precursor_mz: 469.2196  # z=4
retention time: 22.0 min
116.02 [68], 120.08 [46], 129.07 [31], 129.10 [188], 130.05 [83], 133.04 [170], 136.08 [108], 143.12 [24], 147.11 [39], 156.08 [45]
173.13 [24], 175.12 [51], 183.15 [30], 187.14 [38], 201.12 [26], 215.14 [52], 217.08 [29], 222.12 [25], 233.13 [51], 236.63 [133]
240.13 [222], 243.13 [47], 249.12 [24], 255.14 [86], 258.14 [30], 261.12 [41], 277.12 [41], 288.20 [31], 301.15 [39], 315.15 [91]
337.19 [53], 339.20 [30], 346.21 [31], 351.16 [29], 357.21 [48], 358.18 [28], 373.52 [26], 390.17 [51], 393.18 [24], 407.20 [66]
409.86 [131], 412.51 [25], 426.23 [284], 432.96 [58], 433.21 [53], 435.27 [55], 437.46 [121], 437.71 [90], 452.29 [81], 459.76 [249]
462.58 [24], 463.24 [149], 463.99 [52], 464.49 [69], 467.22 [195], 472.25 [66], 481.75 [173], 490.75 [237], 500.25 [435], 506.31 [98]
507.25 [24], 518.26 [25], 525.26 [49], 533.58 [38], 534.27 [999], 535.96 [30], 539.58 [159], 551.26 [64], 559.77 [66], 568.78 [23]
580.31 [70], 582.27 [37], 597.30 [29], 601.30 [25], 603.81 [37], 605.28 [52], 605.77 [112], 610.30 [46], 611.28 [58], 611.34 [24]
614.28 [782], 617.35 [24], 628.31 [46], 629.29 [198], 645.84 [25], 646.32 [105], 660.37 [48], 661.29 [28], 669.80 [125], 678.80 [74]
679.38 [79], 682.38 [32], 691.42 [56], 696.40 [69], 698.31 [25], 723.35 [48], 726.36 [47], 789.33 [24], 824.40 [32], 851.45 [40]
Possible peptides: {"EKPYEC(+57.02)SEC(+57.02)GKAFIR": 0.99}
Modified residues: carbamidomethylation on C6 and carbamidomethylation on C9
Chemical formula: C80H124N22O26S2
Theoretical neutral mass: 1872.8499 Da
Precursor mass error: -0.3 ppm
Explained intensity: 58%
Peaks accounted for:
| m/z | ion |
|---|---|
| 534.27 | y9^2 |
| 614.28 | y10^2 |
| 500.25 | b4-H2O |
| 426.23 | y7^2 |
| 490.75 | y8^2 |
| 240.13 | b2-H2O |
| 629.29 | b5-H2O |
| 481.75 | y8-H2O^2 |
| 133.04 | immonium C(cam) |
| 539.58 | y13^3 |
| 409.86 | y10^3 |
| 669.80 | y11-H2O^2 |
| 605.77 | y10-NH3^2 |
| 136.08 | immonium Y |
| 506.31 | y4 |
| 315.15 | b5-H2O^2 |
| 678.80 | y11^2 |
| 691.42 | y6 |
| 435.27 | y3 |
| 337.19 | b3-H2O |
| 605.28 | y10-H2O^2 |
| 390.17 | internal-PYE |
| 175.12 | y1 |
| 233.13 | internal-PY-CO |
| 525.26 | y9-H2O^2 |
| 120.08 | immonium F |
| 261.12 | internal-PY |
| 851.45 | y7 |
| 582.27 | y14^3 |
| 346.21 | y6^2 |
| 288.20 | y2 |
| 258.14 | b2 |
| 217.08 | internal-SE |
| 518.26 | b4 |
| 789.33 | b6-H2O |

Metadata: Precursors were fragmented using HCD. These are synthetic peptides, not a digest.